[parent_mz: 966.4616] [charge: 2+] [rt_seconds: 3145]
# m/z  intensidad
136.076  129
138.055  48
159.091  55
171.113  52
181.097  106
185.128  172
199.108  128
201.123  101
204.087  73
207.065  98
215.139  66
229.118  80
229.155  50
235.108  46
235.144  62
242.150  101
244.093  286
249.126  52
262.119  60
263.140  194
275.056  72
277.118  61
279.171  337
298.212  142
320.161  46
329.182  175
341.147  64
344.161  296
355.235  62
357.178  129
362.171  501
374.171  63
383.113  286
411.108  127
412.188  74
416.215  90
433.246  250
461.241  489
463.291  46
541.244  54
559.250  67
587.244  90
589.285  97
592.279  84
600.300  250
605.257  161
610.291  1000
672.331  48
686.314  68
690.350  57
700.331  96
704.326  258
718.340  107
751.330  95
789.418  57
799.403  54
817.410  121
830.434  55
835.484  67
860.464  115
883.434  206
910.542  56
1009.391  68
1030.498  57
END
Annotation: 416.215 [y(4)], 600.300 [y(6)], 883.434 [y(8)], 1030.498 [y(9)], 215.139 [b(2)], 159.091 [Imm-W]
Best match: LTTTGENNAFPWPSPDGK [high]
Elemental formula: C86H126N22O29; Error: +1.3 ppm; Matched intensity: 8%; Backbone bonds with an ion: 5 of 17; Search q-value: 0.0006; Protein: (thale cress) hypothetical protein (At1g21670, A0A178WNC1); Position in protein: 485-502; Stretches of unproven order: L1-T2, T3-A9, P11-W12, P13-S14, P15-K18

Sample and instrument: Sample details: organism: Arabidopsis thaliana; strain: Columbia; material: leaf apoplastic fluid; genotype: wild type; extract: Lys-C/trypsin digest. Digestion of the proteins employed trypsin. Peptides were fragmented with HCD and the spectra were recorded on Q Exactive.